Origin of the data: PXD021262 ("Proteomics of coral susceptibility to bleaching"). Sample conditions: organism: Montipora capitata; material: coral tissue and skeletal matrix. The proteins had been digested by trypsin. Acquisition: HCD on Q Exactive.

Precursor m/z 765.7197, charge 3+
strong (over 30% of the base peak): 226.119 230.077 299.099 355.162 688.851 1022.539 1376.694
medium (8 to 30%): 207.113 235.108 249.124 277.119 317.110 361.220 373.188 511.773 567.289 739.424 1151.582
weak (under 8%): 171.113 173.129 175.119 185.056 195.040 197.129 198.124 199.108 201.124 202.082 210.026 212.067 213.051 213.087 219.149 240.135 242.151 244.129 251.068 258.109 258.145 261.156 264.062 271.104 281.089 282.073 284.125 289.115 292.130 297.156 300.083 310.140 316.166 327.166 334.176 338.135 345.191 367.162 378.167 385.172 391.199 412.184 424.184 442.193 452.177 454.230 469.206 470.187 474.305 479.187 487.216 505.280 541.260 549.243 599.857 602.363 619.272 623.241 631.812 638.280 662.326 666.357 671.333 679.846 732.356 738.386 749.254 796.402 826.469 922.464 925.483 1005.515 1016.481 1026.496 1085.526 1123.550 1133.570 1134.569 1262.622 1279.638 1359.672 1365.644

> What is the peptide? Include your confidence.
DNSLGVSFVPQEPGEHQISVR (confident)

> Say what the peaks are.
y9 at 1022.539, y12 at 1376.694, b3-H2O at 299.099, int(PQ) at 226.119, int(PQE) at 355.162, y12^2+ at 688.851, b2 at 230.077, y10 at 1151.582, b3 at 317.110, int(SF) at 235.108, y6 at 739.424, int(SF-CO) at 207.113, y9^2+ at 511.773, y10-H2O^2+ at 567.289, y3 at 361.220, int(SL) at 201.124, int(GVS) at 244.129, int(SL-CO) at 173.129, y5 at 602.363, y1 at 175.119, int(PQ-CO) at 198.124, y4 at 474.305, int(VSF-H2O) at 316.166, y8 at 925.483, int(GVSF) at 391.199, a3 at 289.115, int(QE) at 258.109, b2-H2O at 212.067, b5-NH3 at 470.187, y11 at 1279.638, b2-NH3 at 213.051, a2 at 202.082, y12-NH3 at 1359.672, int(PGEHQI) at 662.326, y9-NH3 at 1005.515, y11-NH3^2+ at 631.812, y10-H2O iso1 at 1134.569, int(PGEHQ) at 549.243, y10-H2O at 1133.570, int(VPQE) at 454.230, b4-H2O at 412.184, y13^2+ at 738.386, y11-NH3 at 1262.622, int(SLG) at 258.145, int(LG) at 171.113, int(VSF) at 334.176, b3-NH3 at 300.083, int(QI) at 242.151, b5 at 487.216, b5-H2O at 469.206, int(VP) at 197.129, int(EPG) at 284.125, y12-H2O^2+ at 679.846, int(SLG-H2O) at 240.135, int(PQEPGE) at 638.280